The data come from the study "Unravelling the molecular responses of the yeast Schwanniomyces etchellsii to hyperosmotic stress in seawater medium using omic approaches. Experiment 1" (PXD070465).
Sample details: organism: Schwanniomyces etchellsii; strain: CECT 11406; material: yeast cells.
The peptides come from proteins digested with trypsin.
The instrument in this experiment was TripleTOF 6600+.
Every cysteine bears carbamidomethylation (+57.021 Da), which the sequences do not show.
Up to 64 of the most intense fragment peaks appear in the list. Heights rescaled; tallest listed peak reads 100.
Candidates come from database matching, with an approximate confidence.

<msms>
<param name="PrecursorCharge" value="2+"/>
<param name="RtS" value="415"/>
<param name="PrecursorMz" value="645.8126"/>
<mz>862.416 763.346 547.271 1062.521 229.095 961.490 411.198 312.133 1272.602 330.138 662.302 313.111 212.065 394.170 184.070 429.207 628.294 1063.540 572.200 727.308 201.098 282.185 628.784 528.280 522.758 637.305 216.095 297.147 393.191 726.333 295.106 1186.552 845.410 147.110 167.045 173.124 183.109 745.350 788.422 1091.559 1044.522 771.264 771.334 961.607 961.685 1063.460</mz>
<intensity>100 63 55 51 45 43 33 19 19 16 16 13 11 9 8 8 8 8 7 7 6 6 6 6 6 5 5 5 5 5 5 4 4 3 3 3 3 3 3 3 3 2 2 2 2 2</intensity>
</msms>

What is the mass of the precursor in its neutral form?
Applying (m/z − 1.00728) × 2 yields 1289.611 Da.

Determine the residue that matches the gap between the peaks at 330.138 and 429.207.
The gap is 99.069, which matches valine (V), residue mass 99.068.

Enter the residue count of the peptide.
12 residues long.

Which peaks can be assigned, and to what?
y1 (147.110) | y5 (547.271) | y6 (662.302) | y7 (763.346) | y8 (862.416) | y9 (961.490) | y10 (1062.521) | b2 (229.095) | b3 (330.138) | b4 (429.207) | b5 (528.280) | y7-H2O (745.350) | y10-H2O (1044.522) | y10-H2O^2 (522.758) | b2-NH3 (212.065) | b3-H2O (312.133) | b3-NH3 (313.111) | b4-H2O (411.198) | b7-H2O (726.333) | a2 (201.098) | p-NH3^2 (637.305)

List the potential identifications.
NNTVVTDPDTSK (99%)